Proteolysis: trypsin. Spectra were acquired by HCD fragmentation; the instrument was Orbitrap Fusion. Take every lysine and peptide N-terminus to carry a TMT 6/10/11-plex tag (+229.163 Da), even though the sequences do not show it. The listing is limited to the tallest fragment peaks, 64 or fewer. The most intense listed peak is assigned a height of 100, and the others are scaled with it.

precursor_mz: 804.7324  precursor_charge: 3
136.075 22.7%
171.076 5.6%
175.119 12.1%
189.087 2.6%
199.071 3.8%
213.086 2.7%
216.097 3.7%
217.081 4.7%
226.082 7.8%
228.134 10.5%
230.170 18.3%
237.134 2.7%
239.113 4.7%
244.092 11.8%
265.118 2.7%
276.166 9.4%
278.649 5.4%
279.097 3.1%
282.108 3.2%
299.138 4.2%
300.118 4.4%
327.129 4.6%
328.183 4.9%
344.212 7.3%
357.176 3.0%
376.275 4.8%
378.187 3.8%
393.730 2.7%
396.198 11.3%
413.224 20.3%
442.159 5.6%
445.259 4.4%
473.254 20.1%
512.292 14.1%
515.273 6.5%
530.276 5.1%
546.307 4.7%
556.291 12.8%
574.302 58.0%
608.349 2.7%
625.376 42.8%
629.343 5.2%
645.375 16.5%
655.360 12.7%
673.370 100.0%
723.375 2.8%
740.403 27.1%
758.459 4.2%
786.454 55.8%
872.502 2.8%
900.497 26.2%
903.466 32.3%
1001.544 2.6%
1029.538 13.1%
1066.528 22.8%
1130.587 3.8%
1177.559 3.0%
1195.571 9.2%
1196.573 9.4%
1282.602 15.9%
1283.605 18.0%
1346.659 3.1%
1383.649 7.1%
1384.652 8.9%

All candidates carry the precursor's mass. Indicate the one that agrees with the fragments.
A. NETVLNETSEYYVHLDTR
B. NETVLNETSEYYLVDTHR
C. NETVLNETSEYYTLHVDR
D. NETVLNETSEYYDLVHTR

Answer: D

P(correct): 99%
Peak annotations: 175.119 = y1; 276.166 = y2; 413.224 = y3; 512.292 = y4; 625.376 = y5; 740.403 = y6; 903.466 = y7; 1066.528 = y8; 1195.571 = y9; 1282.602 = y10; 1383.649 = y11; 344.212 = b1; 473.254 = b2; 574.302 = b3; 673.370 = b4; 786.454 = b5; 900.497 = b6; 1029.538 = b7; 1130.587 = b8; 1346.659 = b10; 396.198 = y3-NH3; 608.349 = y5-NH3; 723.375 = y6-NH3; 1177.559 = y9-H2O; 556.291 = b3-H2O; 655.360 = b4-H2O; 445.259 = a2; 546.307 = a3; 645.375 = a4; 758.459 = a5; 872.502 = a6; 1001.544 = a7; 171.076 = int. TS-H2O; 189.087 = int. TS; 199.071 = int. SE-H2O; 216.097 = int. NE-CO; 217.081 = int. SE; 226.082 = int. NE-H2O; 228.134 = int. LN; 237.134 = int. VH; 239.113 = int. HT; 244.092 = int. NE; 279.097 = int. YD; 328.183 = int. DLV; 357.176 = int. LNE; 442.159 = int. YYD; 136.075 = Imm-Y; 230.170 = intact tag; 1196.573 = y9 iso1; 1283.605 = y10 iso1; 1384.652 = y11 iso1